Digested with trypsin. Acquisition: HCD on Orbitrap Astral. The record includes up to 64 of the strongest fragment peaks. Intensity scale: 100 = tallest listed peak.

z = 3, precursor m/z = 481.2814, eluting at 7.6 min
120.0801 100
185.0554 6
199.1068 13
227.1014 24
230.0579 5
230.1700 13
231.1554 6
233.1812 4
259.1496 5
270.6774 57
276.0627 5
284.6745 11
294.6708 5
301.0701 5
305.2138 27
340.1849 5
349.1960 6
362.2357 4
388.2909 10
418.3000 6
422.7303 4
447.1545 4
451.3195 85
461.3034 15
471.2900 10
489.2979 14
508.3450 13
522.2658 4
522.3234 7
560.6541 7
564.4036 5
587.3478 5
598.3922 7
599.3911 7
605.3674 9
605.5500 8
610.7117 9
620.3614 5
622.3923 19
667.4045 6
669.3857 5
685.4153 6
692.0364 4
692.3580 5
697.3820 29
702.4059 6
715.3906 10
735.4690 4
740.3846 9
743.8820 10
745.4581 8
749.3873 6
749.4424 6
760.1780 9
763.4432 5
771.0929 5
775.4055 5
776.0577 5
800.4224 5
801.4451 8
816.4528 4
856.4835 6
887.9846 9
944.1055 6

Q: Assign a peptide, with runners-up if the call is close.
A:
1. (tmtpro)-GTAYFFK(tmtpro) [highly likely, 90%]

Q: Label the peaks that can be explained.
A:
immonium F: 120.0801
intact tag: 305.2138
b1: 362.2357
y1: 451.3195
y2: 598.3922
a4: 669.3857
b4: 697.3820
y3: 745.4581